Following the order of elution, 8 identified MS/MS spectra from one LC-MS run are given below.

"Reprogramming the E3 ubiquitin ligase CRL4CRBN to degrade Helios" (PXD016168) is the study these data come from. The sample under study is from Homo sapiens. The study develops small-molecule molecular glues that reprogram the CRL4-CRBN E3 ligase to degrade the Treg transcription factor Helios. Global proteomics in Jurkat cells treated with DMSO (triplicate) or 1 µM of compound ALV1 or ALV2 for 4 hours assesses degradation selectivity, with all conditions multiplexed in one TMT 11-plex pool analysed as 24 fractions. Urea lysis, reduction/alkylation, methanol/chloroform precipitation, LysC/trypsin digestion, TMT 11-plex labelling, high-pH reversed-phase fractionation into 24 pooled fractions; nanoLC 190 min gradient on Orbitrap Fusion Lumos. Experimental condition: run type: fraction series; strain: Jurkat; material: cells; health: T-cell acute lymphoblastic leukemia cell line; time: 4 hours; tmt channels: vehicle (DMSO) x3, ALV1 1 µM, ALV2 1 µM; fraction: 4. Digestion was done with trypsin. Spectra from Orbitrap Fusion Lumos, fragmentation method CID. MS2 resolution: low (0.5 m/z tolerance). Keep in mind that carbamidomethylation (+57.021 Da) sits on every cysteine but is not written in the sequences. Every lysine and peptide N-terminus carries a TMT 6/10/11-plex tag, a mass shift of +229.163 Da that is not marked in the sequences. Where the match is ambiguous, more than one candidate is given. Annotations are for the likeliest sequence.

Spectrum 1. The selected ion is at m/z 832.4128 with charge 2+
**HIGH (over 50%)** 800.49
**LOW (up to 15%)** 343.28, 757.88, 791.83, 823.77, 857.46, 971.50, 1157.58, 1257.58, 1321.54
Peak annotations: 1321.54 y11, 343.28 b1 +L, 857.46 b6, 971.50 b7 +N, 1157.58 b8 +W
Hits:
  LSNNAQNWGM[+15.9949]QR	strong, 90%
Calculated monoisotopic mass: 1662.8099 Da
Protein's organism: Homo sapiens
Order taken from the database: S2-Q6, G9-R12

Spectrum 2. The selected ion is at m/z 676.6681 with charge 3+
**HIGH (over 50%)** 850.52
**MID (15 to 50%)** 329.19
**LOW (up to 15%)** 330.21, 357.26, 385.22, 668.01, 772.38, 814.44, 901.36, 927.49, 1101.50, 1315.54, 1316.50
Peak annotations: 329.19 y3 +PGR, 357.26 y6^2+ +LRD, 927.49 y8 +VD, 772.38 b4, 901.36 b5 +E, 1101.50 b7 +AE, 1315.54 b9 +VD, 850.52 b12^2+ +LRD, 1316.50 b9 isotope
Hits:
  YYSEEAEVDLRDPGR	strong, 90%
Calculated monoisotopic mass: 2026.9799 Da
Protein's organism: Homo sapiens
Order taken from the database: Y1-E4, A6-E7, V8-D9, L10-D12, P13-R15

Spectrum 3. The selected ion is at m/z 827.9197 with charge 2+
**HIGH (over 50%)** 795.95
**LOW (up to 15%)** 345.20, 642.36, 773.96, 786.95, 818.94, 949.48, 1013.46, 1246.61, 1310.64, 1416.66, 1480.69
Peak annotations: 1013.46 y8, 1310.64 y11 +PTV, 345.20 b1 +D, 642.36 b4 +PTV, 1480.69 b11
Hits:
  DPTVSQTFM[+15.9949]LDR	strong, 90%
Calculated monoisotopic mass: 1653.8235 Da
Protein's organism: Homo sapiens
Order taken from the database: P2-V4, S5-D11

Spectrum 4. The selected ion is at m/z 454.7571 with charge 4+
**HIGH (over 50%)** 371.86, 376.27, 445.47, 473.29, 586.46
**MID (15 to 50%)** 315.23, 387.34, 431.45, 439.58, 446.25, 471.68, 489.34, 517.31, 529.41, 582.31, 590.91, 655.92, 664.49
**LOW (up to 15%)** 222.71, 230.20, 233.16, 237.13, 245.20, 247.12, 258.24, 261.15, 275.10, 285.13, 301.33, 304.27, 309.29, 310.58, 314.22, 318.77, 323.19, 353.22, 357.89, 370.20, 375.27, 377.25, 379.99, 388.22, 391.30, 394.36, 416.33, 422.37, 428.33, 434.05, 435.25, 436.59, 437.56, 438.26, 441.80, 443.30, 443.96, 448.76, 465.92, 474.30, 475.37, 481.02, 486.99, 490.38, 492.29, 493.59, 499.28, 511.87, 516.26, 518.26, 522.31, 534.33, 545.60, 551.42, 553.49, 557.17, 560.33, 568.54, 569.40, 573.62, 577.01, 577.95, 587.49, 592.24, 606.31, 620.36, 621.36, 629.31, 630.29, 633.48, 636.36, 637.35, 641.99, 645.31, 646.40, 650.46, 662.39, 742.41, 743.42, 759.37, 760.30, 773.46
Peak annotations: 376.27 y1 +K, 489.34 y2 +L, 636.36 y3 +F, 773.46 y4 +H, 387.34 y4^2+, 529.41 y6^2+ +FH, 586.46 y7^2+ +N, 416.33 b1 +W, 517.31 b2 +T, 645.31 b3 +Q, 759.37 b4 +N, 590.91 b7^2+ +FHH, 664.49 b8^2+ +F, 499.28 b2-18, 377.25 y1 isotope, 490.38 y2 isotope, 518.26 b2 isotope, 637.35 y3 isotope, 646.40 b3 isotope, 760.30 b4 isotope
Hits:
  WTQNFHHFLK	very strong, 99%
Calculated monoisotopic mass: 1814.9986 Da
Protein's organism: Homo sapiens
Order taken from the database: F5-H6

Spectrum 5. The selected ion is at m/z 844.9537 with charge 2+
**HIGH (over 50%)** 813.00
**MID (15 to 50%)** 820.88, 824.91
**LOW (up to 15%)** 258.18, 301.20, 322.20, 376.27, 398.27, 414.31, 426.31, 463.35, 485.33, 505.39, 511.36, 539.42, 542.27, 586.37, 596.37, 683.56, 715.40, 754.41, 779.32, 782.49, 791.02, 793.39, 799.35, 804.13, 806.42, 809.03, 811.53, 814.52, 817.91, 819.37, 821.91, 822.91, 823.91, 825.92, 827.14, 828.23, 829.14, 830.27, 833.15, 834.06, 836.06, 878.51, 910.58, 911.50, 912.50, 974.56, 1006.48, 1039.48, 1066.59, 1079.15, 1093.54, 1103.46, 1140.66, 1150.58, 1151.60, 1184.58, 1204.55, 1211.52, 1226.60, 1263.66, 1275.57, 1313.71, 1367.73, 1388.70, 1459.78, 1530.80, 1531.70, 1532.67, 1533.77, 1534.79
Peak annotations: 322.20 y2 +M[+15.9949]R, 1103.46 y9, 1204.55 y10 +T, 1275.57 y11 +A, 414.31 b2 +AI, 485.33 b3 +A, 586.37 b4 +T, 683.56 b5 +P, 910.58 b7 +VQ, 1367.73 b11, 836.06 precursor-18^2+
Hits:
  AIATPVQGVWDM[+15.9949]R	strong, 90%
Calculated monoisotopic mass: 1687.8919 Da
Protein's organism: Homo sapiens
Order taken from the database: A1-I2, V6-Q7, G8-D11, M12-R13

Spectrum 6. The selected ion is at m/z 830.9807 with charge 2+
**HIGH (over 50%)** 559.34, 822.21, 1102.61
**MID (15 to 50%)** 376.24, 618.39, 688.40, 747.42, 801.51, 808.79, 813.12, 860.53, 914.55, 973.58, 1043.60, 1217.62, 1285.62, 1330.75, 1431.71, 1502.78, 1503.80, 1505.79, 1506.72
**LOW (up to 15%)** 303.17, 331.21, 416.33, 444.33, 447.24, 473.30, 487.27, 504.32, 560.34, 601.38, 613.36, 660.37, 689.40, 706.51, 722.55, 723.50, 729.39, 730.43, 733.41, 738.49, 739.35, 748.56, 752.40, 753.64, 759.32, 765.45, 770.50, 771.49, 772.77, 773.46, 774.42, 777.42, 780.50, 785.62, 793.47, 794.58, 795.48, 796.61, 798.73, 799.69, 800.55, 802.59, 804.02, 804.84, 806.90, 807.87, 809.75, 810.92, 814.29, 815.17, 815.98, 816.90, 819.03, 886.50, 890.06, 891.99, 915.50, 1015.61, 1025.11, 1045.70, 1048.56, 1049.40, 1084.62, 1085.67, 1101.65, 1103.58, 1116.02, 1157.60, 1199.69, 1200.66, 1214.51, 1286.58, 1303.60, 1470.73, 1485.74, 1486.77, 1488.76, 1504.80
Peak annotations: 376.24 y1 +K, 504.32 y2 +Q, 618.39 y3 +N, 747.42 y4 +E, 860.53 y5 +L, 973.58 y6 +I, 1102.61 y7 +E, 1217.62 y8 +D, 1330.75 y9 +L, 331.21 b1 +T, 444.33 b2 +L, 559.34 b3 +D, 688.40 b4 +E, 801.51 b5 +I, 914.55 b6 +L, 1043.60 b7 +E, 1157.60 b8 +N, 1285.62 b9 +Q, 601.38 y3-17, 729.39 y4-18, 730.43 y4-17, 1084.62 y7-18, 1199.69 y8-18, 303.17 a1, 416.33 a2, 660.37 a4, 773.46 a5, 886.50 a6, 1015.61 a7, 822.21 precursor-18^2+, 560.34 b3 isotope, 689.40 b4 isotope, 748.56 y4 isotope, 802.59 b5 isotope, 915.50 b6 isotope, 1103.58 y7 isotope, 1286.58 b9 isotope
Hits:
  TLDEILENQK	strong, 90%
  DEVDATLQIAK	very weak, 5%
More than one peptide fits the precursor and some of the fragments.
Calculated monoisotopic mass: 1659.9449 Da
Order taken from the database: none

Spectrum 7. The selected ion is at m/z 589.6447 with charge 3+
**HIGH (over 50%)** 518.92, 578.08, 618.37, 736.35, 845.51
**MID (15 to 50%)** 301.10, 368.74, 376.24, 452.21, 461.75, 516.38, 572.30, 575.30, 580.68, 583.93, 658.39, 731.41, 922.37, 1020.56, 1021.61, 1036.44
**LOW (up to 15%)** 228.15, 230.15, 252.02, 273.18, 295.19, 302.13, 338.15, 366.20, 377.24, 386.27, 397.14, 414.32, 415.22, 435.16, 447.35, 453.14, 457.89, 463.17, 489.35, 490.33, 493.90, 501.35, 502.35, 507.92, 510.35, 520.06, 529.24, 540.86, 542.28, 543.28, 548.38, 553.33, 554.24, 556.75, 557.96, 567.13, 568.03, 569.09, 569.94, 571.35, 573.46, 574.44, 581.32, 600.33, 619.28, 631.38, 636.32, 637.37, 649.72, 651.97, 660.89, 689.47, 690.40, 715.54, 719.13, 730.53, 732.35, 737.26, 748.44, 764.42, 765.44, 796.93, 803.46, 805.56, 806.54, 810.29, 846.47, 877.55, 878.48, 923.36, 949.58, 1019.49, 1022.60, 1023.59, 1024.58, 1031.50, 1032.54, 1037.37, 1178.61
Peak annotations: 338.15 y2 +YR, 452.21 y3 +N, 295.19 y4^2+ +H, 736.35 y5 +F, 368.74 y5^2+, 922.37 y6 +W, 461.75 y6^2+, 1036.44 y7 +N, 518.92 y7^2+, 575.30 y8^2+ +I, 618.37 b4, 731.41 b5 +I, 845.51 b6 +N, 1031.50 b7 +W, 516.38 b7^2+, 1178.61 b8 +F, 658.39 b9^2+ +H, 715.54 b10^2+ +N, 796.93 b11^2+ +Y, 435.16 y3-17, 501.35 b3-18, 600.33 b4-18, 414.32 b6-18^2+, 583.93 precursor-18^3+, 453.14 y3 isotope, 619.28 b4 isotope, 732.35 b5 isotope, 737.26 y5 isotope, 846.47 b6 isotope, 923.36 y6 isotope, 1032.54 b7 isotope, 1037.37 y7 isotope
Hits:
  TSTVINWFHNYR	very strong, 99%
Calculated monoisotopic mass: 1765.9103 Da
Protein's organism: Homo sapiens
Order taken from the database: T1-V4

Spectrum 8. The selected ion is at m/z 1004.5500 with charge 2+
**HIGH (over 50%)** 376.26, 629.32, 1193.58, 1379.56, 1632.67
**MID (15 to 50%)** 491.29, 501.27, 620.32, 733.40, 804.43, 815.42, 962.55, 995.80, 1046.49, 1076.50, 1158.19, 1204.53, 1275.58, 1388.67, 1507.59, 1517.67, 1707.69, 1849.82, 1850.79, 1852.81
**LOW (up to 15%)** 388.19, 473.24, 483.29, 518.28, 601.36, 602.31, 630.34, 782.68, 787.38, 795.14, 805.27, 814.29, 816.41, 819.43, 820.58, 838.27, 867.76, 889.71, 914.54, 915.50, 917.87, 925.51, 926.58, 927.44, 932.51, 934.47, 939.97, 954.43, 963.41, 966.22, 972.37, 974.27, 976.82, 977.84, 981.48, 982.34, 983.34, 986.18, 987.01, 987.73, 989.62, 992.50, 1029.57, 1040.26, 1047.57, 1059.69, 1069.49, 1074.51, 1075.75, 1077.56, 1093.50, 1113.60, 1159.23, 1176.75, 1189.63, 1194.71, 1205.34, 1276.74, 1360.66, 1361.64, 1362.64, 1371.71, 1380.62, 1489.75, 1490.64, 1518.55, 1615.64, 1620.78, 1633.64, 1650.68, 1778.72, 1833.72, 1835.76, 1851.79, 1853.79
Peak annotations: 376.26 y1 +K, 491.29 y2 +D, 620.32 y3 +E, 733.40 y4 +L, 804.43 y5 +A, 932.51 y6 +Q, 1046.49 y7 +N, 1193.58 y8 +F, 1379.56 y9 +W, 1507.59 y10 +Q, 1620.78 y11 +L, 1707.69 y12 +S, 388.19 b2 +AS, 501.27 b3 +L, 629.32 b4 +Q, 815.42 b5 +W, 962.55 b6 +F, 1076.50 b7 +N, 1204.53 b8 +Q, 1275.58 b9 +A, 1388.67 b10 +L, 1517.67 b11 +E, 1632.67 b12 +D, 914.54 y6-18, 915.50 y6-17, 1029.57 y7-17, 1361.64 y9-18, 1362.64 y9-17, 1490.64 y10-17, 483.29 b3-18, 1371.71 b10-17, 1615.64 b12-17, 601.36 a4, 934.47 a6, 1360.66 a10, 787.38 a5 or y5-17, 995.80 precursor-18^2+, 630.34 b4 isotope, 805.27 y5 isotope, 816.41 b5 isotope, 963.41 b6 isotope, 1047.57 y7 isotope, 1077.56 b7 isotope, 1194.71 y8 isotope, 1205.34 b8 isotope, 1276.74 b9 isotope, 1380.62 y9 isotope, 1518.55 b11 isotope, 1633.64 b12 isotope
Hits:
  ASLQWFNQALEDK	very strong, 99%
Calculated monoisotopic mass: 2007.0831 Da
Order taken from the database: none